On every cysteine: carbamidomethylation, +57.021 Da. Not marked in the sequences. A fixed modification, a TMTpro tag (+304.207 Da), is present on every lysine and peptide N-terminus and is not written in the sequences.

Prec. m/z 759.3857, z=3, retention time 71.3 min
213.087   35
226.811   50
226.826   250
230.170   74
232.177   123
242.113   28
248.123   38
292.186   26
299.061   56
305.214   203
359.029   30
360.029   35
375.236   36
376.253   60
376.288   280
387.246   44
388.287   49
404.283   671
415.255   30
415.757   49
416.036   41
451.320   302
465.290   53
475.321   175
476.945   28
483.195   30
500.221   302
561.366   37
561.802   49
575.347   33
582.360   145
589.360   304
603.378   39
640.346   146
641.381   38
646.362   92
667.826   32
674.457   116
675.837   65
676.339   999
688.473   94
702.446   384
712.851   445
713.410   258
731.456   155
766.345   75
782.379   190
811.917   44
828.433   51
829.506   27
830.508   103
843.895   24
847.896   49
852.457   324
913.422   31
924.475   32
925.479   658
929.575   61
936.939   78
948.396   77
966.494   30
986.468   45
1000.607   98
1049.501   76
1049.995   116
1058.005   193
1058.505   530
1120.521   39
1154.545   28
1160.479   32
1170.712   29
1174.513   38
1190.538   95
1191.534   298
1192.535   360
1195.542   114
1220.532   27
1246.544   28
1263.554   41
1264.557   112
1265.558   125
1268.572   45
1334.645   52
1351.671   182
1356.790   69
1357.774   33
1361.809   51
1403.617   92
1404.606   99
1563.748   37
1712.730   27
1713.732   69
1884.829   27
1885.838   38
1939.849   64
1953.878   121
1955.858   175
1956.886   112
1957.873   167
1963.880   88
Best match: VWFDNRNDPDMMK [99%]
Modified residues: only the fixed ones; Calculated monoisotopic mass: 2275.1375 Da; Error: -1.0 ppm; Bonds covered: 10 of 12; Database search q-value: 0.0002
Marked peaks: 305.214 is cleaved tag, 376.288 is a1, 404.283 is b1, 451.320 is y1, 500.221 is internal DNRN, 561.802 is b6++, 582.360 is y2, 667.826 is b8-NH3++, 676.339 is b8++, 712.851 is y9++, 782.379 is b10++, 828.433 is y4, 843.895 is y11++, 847.896 is b11++, 852.457 is b4, 913.422 is b12++, 925.479 is y5, 936.939 is y12++, 966.494 is b5, 1154.545 is y7, 1334.645 is b8-NH3, 1351.671 is b8, 1563.748 is b10

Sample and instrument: Proteins were cut into peptides with trypsin. The data come from Orbitrap Fusion Lumos.